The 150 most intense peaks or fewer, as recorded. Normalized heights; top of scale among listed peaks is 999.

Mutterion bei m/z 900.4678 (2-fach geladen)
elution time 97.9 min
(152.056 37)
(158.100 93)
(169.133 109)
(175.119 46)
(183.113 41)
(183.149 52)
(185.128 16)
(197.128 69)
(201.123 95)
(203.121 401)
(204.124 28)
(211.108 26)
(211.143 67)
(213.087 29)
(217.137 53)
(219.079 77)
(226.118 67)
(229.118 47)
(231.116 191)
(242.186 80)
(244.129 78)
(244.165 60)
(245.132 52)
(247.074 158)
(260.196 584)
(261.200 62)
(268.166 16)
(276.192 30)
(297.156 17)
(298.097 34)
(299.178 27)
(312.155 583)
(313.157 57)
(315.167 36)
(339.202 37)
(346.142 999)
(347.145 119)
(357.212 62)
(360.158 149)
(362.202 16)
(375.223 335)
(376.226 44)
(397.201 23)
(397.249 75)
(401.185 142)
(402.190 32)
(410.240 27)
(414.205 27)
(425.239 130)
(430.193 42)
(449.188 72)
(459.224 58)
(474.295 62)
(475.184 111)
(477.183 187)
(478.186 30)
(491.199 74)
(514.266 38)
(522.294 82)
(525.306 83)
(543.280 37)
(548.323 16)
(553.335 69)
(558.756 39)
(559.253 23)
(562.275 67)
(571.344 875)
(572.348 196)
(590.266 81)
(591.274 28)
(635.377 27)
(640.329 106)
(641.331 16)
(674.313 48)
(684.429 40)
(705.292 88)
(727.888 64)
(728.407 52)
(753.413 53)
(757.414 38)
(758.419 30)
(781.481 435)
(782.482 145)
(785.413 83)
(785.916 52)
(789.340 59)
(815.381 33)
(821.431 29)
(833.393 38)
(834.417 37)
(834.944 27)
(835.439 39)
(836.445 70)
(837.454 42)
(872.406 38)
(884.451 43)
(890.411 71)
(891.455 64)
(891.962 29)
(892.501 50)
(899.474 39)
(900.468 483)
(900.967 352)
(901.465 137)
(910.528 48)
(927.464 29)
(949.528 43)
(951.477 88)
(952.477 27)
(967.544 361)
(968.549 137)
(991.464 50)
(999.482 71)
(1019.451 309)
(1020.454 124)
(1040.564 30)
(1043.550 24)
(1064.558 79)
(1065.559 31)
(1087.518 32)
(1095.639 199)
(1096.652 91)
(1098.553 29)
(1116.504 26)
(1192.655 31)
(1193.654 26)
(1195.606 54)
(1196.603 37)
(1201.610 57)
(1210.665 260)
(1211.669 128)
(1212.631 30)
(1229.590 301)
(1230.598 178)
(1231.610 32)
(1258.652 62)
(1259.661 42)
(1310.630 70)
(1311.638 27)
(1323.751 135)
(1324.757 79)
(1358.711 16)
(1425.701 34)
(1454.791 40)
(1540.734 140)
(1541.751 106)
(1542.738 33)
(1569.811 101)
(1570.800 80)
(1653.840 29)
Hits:
  MVDMLDKGEPLPVDLK, probability 99%
Mods: none
Monoisotopic mass: 1798.9209 Da
Precursor error: +0.1 ppm
Intensity explained: 80%
Bond coverage: 14 of 15
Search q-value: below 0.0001
From protein: Fumarate hydratase class I (SPO1498, Q5LTB6)
Protein positions: 353-368
Measured neutral mass: 1798.921 Da
Order taken from the database: L15-K16
Peaks accounted for: 346.142 b3 | 571.344 y5 | 260.196 y2 | 312.155 PVD internal | 900.468 prec^2 | 781.481 y7 | 203.121 a2 | 967.544 y9 | 900.967 prec^2 iso1 | 375.223 y3 | 1019.451 b9 | 1229.590 b11 | 1210.665 y11 | 1095.639 y10 | 572.348 y5 iso1 | 231.116 b2 | 477.183 b4 | 1230.598 b11 iso1 | 247.074 DM internal | 360.158 DML internal | 782.482 y7 iso1 | 1540.734 b14 | 968.549 y9 iso1 | 901.465 prec^2 iso2 | 1323.751 y12 | 425.239 LPVD internal | 1211.669 y11 iso1 | 1020.454 b9 iso1 | 347.145 b3 iso1 | 475.184 DMLD internal | 169.133 PV-28 internal | 1569.811 y14 | 201.123 LD-28 internal | 1096.652 y10 iso1 | 705.292 b6 | 785.413 y14^2 | 522.294 PLPVD internal | 590.266 b5 | 242.186 y2-18 | 1324.757 y12 iso1 | 244.129 DK internal | 219.079 DM-28 internal | 449.188 a4 | 890.411 b8 | 553.335 y5-18 | 197.128 PV internal | 562.275 a5 | 211.143 PL internal | 891.455 prec-18^2 | 474.295 y4 | 261.200 y2 iso1 | 357.212 y3-18 | 459.224 VDML internal | 313.157 PVD internal iso1 | 217.137 ML-28 internal | 183.149 PL-28 internal | 785.916 y14^2 iso1 | 245.132 ML internal | 991.464 a9 | 910.528 y8 | 229.118 LD internal | 376.226 y3 iso1 | 949.528 y9-18 | 430.193 DKGE internal | 684.429 y6 | 1454.791 y13 | 558.756 b10^2 | 835.439 y15^2 iso1 | 833.393 b7 | 872.406 b8-18 | 315.167 KGE internal | 1425.701 b13 | 815.381 b7-18 | 1231.610 b11 iso2 | 1192.655 y11-18 | 478.186 b4 iso1 | 891.962 prec-18^2 iso1 | 591.274 b5 iso1 | 204.124 a2 iso1 | 635.377 PLPVDL internal | 834.944 y15^2 | 1116.504 b10 | 1193.654 y11-18 iso1 | 559.253 b10^2 iso1 | 297.156 KGE-18 internal | 548.323 y10^2

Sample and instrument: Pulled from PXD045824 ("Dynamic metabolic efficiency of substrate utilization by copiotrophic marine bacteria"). Species listed for the study: Alteromonas macleodii and Ruegeria pomeroyi DSS-3. Recorded for this sample: strain: DSS-3; material: cells; medium: glucose + acetate. The peptides result from digestion with trypsin. Data were collected on Orbitrap Fusion.